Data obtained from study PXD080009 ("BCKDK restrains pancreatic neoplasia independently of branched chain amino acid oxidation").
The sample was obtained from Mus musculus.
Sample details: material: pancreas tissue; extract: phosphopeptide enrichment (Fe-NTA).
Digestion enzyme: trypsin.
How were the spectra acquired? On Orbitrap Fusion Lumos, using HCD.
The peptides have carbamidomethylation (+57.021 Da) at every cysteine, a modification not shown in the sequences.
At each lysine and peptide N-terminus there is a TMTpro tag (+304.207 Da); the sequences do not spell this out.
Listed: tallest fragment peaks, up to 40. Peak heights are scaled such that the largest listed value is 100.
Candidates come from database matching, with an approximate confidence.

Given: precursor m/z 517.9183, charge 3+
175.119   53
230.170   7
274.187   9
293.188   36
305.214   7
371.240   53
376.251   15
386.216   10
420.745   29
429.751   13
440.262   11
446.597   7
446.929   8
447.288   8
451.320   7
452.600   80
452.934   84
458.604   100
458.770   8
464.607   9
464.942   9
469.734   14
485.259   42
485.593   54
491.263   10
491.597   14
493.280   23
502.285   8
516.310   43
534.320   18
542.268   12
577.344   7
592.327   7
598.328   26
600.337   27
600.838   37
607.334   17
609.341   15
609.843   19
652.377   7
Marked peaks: {"y1 +R": 175.119, "y2 +V": 274.187, "y3 +P": 371.240, "y7^2": 469.734, "b1 +A": 376.251, "b2 +A": 447.288, "y4-H3PO4": 440.262, "y7-H3PO4^2": 420.745, "b3-H3PO4": 516.310, "b6-H3PO4^2": 458.770, "b7-H3PO4^2": 542.268, "prec-H3PO4^3": 485.259, "tag ion": 305.214, "prec-H3PO4^3+i": 485.593}
Leading candidate: AAS(ph)PFRS(ph)PVR
Confidence in the match: 99%
PTMs: phosphorylation on S3 and phosphorylation on S7
Error: -0.1 ppm
Intensity explained: 37%
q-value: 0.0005
Taxon: Mus musculus
Neutral mass: 1550.733 Da
Residues the ladder does not order: P4-S7